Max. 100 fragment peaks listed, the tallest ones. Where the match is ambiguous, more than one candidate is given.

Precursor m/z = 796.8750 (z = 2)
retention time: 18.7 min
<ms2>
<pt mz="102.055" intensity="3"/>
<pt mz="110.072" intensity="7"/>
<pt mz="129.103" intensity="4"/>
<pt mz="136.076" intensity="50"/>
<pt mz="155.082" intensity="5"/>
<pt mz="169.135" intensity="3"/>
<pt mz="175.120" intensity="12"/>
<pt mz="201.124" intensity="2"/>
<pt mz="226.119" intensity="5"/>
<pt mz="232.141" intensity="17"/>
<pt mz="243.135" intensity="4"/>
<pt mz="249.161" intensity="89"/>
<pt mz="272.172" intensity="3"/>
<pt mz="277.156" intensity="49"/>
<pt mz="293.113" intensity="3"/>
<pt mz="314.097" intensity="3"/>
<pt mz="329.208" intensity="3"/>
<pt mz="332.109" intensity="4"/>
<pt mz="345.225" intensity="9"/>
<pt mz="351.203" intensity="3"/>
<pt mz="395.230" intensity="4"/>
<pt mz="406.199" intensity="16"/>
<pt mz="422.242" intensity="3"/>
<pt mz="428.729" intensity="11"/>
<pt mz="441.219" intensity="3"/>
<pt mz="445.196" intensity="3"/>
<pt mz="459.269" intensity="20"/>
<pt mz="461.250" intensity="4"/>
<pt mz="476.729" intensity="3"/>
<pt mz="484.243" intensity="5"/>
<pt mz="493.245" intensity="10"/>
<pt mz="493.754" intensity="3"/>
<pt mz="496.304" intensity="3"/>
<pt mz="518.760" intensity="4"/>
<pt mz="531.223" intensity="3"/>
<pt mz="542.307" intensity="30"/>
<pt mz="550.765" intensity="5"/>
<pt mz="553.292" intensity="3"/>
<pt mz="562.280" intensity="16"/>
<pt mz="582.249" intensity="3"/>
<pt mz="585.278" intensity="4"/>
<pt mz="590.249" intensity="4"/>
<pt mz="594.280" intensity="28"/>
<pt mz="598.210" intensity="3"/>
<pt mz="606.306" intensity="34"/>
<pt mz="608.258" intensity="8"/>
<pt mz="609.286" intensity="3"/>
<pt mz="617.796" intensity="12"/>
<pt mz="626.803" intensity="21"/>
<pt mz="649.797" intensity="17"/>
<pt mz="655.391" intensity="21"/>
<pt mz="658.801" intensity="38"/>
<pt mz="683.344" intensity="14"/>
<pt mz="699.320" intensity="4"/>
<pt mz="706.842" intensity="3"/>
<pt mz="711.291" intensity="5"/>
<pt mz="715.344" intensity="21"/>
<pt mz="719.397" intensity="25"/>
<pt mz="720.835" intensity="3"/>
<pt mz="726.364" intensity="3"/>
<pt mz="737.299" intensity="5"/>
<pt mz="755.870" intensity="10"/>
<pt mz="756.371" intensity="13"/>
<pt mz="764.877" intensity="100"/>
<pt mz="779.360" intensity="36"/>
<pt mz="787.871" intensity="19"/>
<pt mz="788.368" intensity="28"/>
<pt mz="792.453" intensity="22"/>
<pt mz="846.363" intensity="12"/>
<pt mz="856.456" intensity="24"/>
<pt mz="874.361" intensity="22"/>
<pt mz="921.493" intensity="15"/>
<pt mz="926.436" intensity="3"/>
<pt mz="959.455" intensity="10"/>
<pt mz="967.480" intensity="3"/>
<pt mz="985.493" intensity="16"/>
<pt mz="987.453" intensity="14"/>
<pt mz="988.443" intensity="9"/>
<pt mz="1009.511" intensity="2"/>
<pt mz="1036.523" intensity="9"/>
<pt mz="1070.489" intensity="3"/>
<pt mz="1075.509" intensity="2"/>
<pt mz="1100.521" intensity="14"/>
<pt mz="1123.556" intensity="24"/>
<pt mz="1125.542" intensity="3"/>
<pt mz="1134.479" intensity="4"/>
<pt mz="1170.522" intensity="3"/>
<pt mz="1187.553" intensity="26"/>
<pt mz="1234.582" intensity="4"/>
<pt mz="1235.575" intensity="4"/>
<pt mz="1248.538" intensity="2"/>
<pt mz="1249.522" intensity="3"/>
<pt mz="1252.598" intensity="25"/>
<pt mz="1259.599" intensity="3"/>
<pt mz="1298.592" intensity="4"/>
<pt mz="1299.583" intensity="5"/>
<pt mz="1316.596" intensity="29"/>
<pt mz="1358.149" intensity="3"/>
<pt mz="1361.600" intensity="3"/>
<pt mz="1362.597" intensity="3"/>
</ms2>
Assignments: y1 at 175.12 | y2 at 232.14 | y3 at 345.23 | y4 at 459.27 | y5 at 606.31 | y6 at 719.40 | y7 at 856.46 | y7^2+ at 428.73 | y8 at 985.49 | y8^2+ at 493.25 | y9 at 1100.52 | y9^2+ at 550.77 | y10 at 1187.55 | y10^2+ at 594.28 | y11 at 1316.60 | y11^2+ at 658.80 | y12^2+ at 715.34 | b2 at 277.16 | b3 at 406.20 | b5 at 608.26 | b6 at 737.30 | b7 at 874.36 | b8 at 987.45 | b9 at 1134.48 | b11 at 1361.60 | y5-64 at 542.31 | y6-64 at 655.39 | y7-64 at 792.45 | y8-64 at 921.49 | y8-18 at 967.48 | y8-64^2+ at 461.25 | y8-18^2+ at 484.24 | y9-64 at 1036.52 | y10-64 at 1123.56 | y10-17 at 1170.52 | y10-64^2+ at 562.28 | y10-18^2+ at 585.28 | y11-64 at 1252.60 | y11-18 at 1298.59 | y11-64^2+ at 626.80 | y11-18^2+ at 649.80 | y12-64^2+ at 683.34 | b5-18 at 590.25 | b9-64 at 1070.49 | a2 at 249.16 | a7 at 846.36 | a8 at 959.46 | precursor-64^2+ at 764.88 | precursor-18^2+ at 787.87 | precursor-17^2+ at 788.37 | internal-LE at 243.14 | internal-ESD-18 at 314.10 | internal-ESD at 332.11 | internal-LESD at 445.20 | immonium E at 102.06 | immonium H at 110.07 | immonium Y at 136.08 | b11 M+1 at 1362.60
Best match: YLESDEHIM[+15.9949]NLGR
How sure: very high
Lower-ranked matches: none close
Modified residues: oxidation on M9; Molecular formula: C67H105N19O24S; Calculated monoisotopic mass: 1591.7301 Da; Mass error: +3.4 ppm; Share of listed intensity explained: 84%; Bond coverage: 12 of 12; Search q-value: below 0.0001; Protein match: Ferrous iron transport protein B (feoB, Q728N2); Protein positions: 213-225; Species: Nitratidesulfovibrio vulgaris; Order taken from the database: none

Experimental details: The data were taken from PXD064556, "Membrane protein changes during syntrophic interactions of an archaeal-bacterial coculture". Species in the dataset: Nitratidesulfovibrio vulgaris str. Hildenborough and Methanococcus maripaludis S2. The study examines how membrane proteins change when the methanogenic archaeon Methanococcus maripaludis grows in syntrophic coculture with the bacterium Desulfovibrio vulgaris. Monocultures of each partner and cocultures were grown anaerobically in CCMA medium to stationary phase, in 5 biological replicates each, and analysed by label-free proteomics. Sample conditions: material: whole cells; medium: CCMA medium, anaerobic, 37 °C; time: stationary phase. Proteolytic enzyme: trypsin. Mass spectrometer: Orbitrap Exploris 480. Fragmentation method: HCD.